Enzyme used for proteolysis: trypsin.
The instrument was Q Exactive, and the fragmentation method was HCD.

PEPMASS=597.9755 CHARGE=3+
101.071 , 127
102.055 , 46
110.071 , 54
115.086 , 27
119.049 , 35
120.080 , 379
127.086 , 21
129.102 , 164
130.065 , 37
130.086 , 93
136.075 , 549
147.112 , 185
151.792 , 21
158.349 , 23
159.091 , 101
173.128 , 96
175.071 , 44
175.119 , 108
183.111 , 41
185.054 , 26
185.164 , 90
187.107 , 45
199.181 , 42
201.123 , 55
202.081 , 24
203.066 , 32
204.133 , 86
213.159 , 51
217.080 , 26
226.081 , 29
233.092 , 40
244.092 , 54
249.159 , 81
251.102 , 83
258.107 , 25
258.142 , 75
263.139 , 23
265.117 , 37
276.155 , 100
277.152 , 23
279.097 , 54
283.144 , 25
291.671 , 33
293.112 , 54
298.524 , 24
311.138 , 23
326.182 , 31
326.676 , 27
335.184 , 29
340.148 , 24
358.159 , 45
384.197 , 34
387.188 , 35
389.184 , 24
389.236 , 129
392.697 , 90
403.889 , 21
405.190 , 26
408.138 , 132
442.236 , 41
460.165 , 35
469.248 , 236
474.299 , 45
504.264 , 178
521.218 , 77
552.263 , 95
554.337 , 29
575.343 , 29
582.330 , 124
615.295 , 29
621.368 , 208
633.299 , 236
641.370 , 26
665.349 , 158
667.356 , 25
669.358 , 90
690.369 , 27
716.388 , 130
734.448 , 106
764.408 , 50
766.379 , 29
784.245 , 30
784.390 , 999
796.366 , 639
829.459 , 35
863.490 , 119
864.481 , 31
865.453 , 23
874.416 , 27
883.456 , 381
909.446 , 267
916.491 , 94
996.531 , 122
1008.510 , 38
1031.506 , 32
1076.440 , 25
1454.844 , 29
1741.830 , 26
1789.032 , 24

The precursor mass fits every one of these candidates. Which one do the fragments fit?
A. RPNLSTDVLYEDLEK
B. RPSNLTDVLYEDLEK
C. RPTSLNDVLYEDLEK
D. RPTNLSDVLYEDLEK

D, which is RPTNLSDVLYEDLEK. b and y ions matched: 15 for A, 15 for B, 15 for C and 18 for D.

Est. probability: 0.99
Ions assigned: 147.11 (y1) | 276.16 (y2) | 389.24 (y3) | 504.26 (y4) | 633.30 (y5) | 796.37 (y6) | 909.45 (y7) | 1008.51 (y8) | 469.25 (b4) | 582.33 (b5) | 291.67 (b5^2+) | 669.36 (b6) | 335.18 (b6^2+) | 784.39 (b7) | 392.70 (b7^2+) | 883.46 (b8) | 442.24 (b8^2+) | 996.53 (b9) | 129.10 (y1-H2O) | 130.09 (y1-NH3) | 258.14 (y2-H2O) | 130.07 (y2-NH3^2+) | 615.30 (y5-H2O) | 326.18 (b6-H2O^2+) | 326.68 (b6-NH3^2+) | 766.38 (b7-H2O) | 865.45 (b8-H2O) | 554.34 (a5) | 641.37 (a6) | 173.13 (int(LS-CO)) | 175.07 (int(SD-CO)) | 183.11 (int(LS-H2O)) | 185.05 (int(SD-H2O)) | 185.16 (int(VL-CO)) | 201.12 (int(LS)) | 203.07 (int(SD)) | 213.16 (int(VL)) | 249.16 (int(LY-CO)) | 265.12 (int(YE-CO)) | 277.15 (int(LY)) | 293.11 (int(YE)) | 340.15 (int(EDL-H2O)) | 358.16 (int(EDL)) | 408.14 (int(YED)) | 521.22 (int(LYED)) | 102.06 (imm(E)) | 136.08 (imm(Y))